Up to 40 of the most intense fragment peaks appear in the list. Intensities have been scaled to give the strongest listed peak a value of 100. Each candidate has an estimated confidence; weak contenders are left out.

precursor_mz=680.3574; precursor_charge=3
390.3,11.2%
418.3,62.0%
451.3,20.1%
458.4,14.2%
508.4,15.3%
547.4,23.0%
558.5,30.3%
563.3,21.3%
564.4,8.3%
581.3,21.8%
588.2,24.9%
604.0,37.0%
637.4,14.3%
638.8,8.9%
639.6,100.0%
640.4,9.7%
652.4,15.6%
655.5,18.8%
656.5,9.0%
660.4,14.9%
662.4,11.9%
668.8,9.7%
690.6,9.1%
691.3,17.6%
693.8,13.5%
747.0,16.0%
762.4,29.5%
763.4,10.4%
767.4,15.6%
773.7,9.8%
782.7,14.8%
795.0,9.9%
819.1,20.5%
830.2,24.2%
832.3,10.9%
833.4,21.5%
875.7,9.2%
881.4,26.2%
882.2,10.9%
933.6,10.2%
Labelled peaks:
563.3 y4
691.3 y5
762.4 y6
833.4 y7
690.6 y12^2
747.0 y13^2
547.4 b2
660.4 b3
933.6 b6
604.0 b8^2
639.6 b9^2
819.1 b12^2
875.7 b13^2
564.4 y4 isotope
763.4 y6 isotope
Matches:
1) (tmtpro)-EILTTAC(cam)LAAQC(cam)IDR - very strong
Calculated monoisotopic mass: 2038.0512 Da; Error: -0.4 ppm; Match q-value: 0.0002; Source protein: Myotubularin-related protein 9 (MTMR9, Q96QG7); Location: 310-324; Protein's organism: Homo sapiens

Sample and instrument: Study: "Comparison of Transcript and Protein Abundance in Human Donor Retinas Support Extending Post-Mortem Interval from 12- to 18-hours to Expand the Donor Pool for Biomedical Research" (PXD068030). The biological material was derived from Homo sapiens. The protein sample was treated with trypsin for digestion. Instrument: Orbitrap Eclipse (fragmentation by CID). Fragment m/z values are accurate only to about 0.5.